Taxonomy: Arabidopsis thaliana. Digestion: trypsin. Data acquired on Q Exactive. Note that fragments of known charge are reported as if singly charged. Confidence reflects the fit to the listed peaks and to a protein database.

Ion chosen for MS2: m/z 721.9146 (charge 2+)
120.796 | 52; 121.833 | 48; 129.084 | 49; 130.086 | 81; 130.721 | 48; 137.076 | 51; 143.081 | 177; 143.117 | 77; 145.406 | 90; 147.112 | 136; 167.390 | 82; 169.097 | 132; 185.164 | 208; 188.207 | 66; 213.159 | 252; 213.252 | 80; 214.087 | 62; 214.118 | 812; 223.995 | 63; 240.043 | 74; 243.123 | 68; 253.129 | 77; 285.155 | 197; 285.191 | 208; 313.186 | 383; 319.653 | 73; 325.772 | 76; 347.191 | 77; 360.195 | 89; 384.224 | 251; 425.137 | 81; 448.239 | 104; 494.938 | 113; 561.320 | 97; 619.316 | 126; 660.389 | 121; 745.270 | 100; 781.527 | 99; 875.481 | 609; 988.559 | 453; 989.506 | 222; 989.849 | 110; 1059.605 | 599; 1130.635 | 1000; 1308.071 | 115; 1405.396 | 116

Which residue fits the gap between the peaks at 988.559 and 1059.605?
Difference 71.046, in line with alanine (A) (residue mass 71.037).

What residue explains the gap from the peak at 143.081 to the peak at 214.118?
The peaks are 71.037 apart, matching alanine (A) with residue mass 71.037.

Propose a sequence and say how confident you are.
AAAVAALSQVLTAEK
P(correct): 0.99

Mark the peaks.
y11+ at 1130.64 | b3+ at 214.12 | y8+ at 875.48 | y10+ at 1059.61 | y9+ at 988.56 | b4+ at 313.19 | int(VL) at 213.16 | b5+ at 384.22 | int(VL-CO) at 185.16 | a4+ at 285.19 | b2+ at 143.08 | y1+ at 147.11 | y6+ at 660.39 | y4+ at 448.24 | y5+ at 561.32 | y1-NH3+ at 130.09 | y3+ at 347.19

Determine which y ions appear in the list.
y1, y3, y4, y5, y6, y8, y9, y10 and y11.

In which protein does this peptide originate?
Villin-3 (VLN3, O81645), residues 829 to 843; the same sequence is also encoded elsewhere (other genes: 4).